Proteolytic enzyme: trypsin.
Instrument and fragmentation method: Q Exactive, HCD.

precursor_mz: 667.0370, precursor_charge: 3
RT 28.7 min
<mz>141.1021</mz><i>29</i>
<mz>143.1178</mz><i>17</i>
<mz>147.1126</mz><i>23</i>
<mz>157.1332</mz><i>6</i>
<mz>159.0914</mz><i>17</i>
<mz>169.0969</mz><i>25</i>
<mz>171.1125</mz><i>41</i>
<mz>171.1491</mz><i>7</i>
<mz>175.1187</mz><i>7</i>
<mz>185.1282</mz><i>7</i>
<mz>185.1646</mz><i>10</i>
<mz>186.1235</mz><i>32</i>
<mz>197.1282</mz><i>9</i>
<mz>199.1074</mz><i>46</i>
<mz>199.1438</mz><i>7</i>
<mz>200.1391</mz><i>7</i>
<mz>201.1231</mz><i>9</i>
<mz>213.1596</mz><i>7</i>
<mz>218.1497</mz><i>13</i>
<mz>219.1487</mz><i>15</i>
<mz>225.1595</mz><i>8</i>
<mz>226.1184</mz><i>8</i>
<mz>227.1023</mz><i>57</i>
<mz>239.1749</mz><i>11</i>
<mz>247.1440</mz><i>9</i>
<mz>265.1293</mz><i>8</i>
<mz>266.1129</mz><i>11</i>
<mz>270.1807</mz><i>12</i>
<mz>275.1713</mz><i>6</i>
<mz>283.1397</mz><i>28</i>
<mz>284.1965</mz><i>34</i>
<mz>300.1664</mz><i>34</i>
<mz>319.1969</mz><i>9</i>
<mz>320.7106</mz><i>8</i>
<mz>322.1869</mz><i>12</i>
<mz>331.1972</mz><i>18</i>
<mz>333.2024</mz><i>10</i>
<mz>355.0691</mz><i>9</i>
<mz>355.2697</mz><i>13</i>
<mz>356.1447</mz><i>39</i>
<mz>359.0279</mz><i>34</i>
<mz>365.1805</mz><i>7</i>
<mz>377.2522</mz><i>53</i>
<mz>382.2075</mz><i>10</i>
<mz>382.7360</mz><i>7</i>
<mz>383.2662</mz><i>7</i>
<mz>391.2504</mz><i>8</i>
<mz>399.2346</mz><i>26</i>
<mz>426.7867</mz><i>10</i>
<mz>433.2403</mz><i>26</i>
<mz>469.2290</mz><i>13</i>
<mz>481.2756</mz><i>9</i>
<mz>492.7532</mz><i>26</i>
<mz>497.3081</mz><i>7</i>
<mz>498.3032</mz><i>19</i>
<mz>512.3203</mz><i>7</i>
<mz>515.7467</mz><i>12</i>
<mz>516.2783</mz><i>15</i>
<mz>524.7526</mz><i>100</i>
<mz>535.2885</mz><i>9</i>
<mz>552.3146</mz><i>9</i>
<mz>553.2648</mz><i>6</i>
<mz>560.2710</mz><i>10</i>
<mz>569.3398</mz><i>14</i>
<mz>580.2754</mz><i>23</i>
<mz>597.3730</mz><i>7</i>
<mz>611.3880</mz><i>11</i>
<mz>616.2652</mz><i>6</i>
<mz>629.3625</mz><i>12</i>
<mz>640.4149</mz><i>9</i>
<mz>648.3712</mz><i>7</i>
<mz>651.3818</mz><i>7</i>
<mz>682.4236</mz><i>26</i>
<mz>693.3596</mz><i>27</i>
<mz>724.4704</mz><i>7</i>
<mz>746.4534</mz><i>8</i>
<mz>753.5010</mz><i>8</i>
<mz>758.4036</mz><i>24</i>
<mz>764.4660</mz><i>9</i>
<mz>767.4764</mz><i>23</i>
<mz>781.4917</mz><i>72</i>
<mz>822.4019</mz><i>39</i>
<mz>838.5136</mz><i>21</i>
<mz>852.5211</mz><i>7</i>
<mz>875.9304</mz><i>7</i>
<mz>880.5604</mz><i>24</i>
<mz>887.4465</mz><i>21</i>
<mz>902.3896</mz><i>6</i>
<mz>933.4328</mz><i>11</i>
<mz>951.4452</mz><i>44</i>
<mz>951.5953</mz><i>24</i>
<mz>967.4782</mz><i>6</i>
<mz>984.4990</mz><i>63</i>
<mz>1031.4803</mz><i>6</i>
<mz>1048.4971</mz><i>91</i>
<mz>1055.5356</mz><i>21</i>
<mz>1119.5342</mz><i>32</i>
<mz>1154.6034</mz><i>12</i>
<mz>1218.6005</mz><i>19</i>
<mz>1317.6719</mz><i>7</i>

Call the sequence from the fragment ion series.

The precursor ion at m/z 667.0370 carries charge 3+, so its neutral mass is 1998.089 Da.

y series, read from the C-terminus, starting from water plus a proton (19.018):
y1 147.1126: +128.0948 = K
y2 218.1497: +71.0371 = A
y3 319.1969: +101.0472 = T
y4 433.2403: +114.0434 = N
y5 580.2754: +147.0351 = M(+15.99)
y6 693.3596: +113.0842 = L/I
y7 822.4019: +129.0423 = E
y8 951.4452: +129.0433 = E
y9 1048.4971: +97.0519 = P
y10 1119.5342: +71.0371 = A
y11 1218.6005: +99.0663 = V
y12 1317.6719: +99.0714 = V
MH+ minus the last y ion: 681.42 = a gap, not read here

b series (read from the N-terminus; start 1.007, a proton):
b2 171.1125: +170.1052 = a gap that may be A + V, or G + L/I (this step gives no order)
b3 284.1965: +113.0840 = L/I
b4 383.2662: +99.0697 = V
b5 497.3081: +114.0419 = N
b6 682.4236: +185.1155 = K(+57.02)
b7 781.4917: +99.0681 = V
b8 880.5604: +99.0687 = V
b9 951.5953: +71.0349 = A

Putting the steps together: [gap 170.1052]LVNK(cam)VVAPEELM(ox)NTAK. This is not a full sequence. L stands for leucine or isoleucine, which have the same mass.

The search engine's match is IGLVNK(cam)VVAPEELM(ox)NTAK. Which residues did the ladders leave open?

170.1052: IG, 170.106 by calculation
Peptide mass: 1998.082 Da (calculated).

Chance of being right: 0.90
Annotation: 147.1126 y1+ +K | 218.1497 y2+ +A | 319.1969 y3+ +T | 433.2403 y4+ +N | 580.2754 y5+ +M(ox) | 693.3596 y6+ +L | 822.4019 y7+ +E | 951.4452 y8+ +E | 1048.4971 y9+ +P | 524.7526 y9++ | 1119.5342 y10+ +A | 560.2710 y10++ | 1218.6005 y11+ +V | 1317.6719 y12+ +V | 171.1125 b2+ +IG | 284.1965 b3+ +L | 383.2662 b4+ +V | 497.3081 b5+ +N | 682.4236 b6+ +K(cam) | 781.4917 b7+ +V | 391.2504 b7++ | 880.5604 b8+ +V | 951.5953 b9+ +A | 200.1391 y2-H2O+ | 201.1231 y2-NH3+ | 516.2783 y5-CH4SO+ | 629.3625 y6-CH4SO+ | 758.4036 y7-CH4SO+ | 887.4465 y8-CH4SO+ | 933.4328 y8-H2O+ | 984.4990 y9-CH4SO+ | 492.7532 y9-CH4SO++ | 515.7467 y9-H2O++ | 1055.5356 y10-CH4SO+ | 1154.6034 y11-CH4SO+ | 333.2024 b6-NH3++ | 764.4660 b7-NH3+ | 382.7360 b7-NH3++ | 143.1178 a2+ | 355.2697 a4+ | 753.5010 a7+ | 141.1021 internal AP-CO | 169.0969 internal AP | 171.1491 internal VV-CO | 185.1646 internal LV-CO | 199.1074 internal PE-CO | 199.1438 internal VV | 213.1596 internal LV | 227.1023 internal PE | 270.1807 internal GLV | 300.1664 internal NK(cam) | 356.1447 internal PEE | 399.2346 internal VNK(cam) | 469.2290 internal PEEL | 498.3032 internal VNK(cam)V | 512.3203 internal LVNK(cam) | 616.2652 internal PEELM(ox)